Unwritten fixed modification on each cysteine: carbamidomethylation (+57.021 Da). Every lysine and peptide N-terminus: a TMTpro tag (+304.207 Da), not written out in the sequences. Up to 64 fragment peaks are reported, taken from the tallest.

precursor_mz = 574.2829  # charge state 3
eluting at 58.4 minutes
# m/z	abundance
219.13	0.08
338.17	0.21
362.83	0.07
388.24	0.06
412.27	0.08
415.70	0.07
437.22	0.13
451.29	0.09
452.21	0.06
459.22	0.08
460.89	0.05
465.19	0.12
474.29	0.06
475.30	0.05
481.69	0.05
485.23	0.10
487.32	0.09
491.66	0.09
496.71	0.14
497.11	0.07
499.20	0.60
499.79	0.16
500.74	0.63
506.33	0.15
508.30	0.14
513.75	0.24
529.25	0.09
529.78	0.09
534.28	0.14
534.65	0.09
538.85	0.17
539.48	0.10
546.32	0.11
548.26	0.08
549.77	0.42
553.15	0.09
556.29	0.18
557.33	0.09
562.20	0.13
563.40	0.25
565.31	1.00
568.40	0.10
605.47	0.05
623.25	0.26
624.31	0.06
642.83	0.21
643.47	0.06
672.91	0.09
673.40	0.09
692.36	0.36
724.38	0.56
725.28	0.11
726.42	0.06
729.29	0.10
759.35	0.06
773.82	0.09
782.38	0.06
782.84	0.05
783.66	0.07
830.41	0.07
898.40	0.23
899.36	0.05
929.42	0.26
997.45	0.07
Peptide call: EEYGDVTDAVYR, 99%
Molecular formula: C69[13C]7H114N16[15N]2O27; Calculated mass: 1719.8276 Da; Protein's organism: Streptomyces formicae
Marked peaks:
219.13	y3 2+
338.17	y2
362.83	y6 2+
412.27	y7 2+
437.22	y3
460.89	y8-H2O 2+
499.20	b6 2+
508.30	y4
549.77	b7 2+
563.40	b2
568.40	precursor-H2O 3+
623.25	y5
624.31	y5 isotope
642.83	b9 2+
692.36	b10 2+
724.38	y6
725.28	y6 isotope
773.82	b11 2+
898.40	b5
899.36	b5 isotope
997.45	b6

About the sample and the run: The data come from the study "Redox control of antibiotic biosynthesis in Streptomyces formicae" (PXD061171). Species sampled: Streptomyces formicae. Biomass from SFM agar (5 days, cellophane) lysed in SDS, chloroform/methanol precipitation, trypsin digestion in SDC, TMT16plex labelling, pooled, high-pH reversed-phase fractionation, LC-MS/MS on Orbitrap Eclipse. The sample: material: whole-cell biomass; medium: SFM agar; time: 5 days growth. The protease here was trypsin. Instrument and fragmentation method: Orbitrap Eclipse, CID. Fragments were measured at unit resolution, so match them within 0.5 m/z.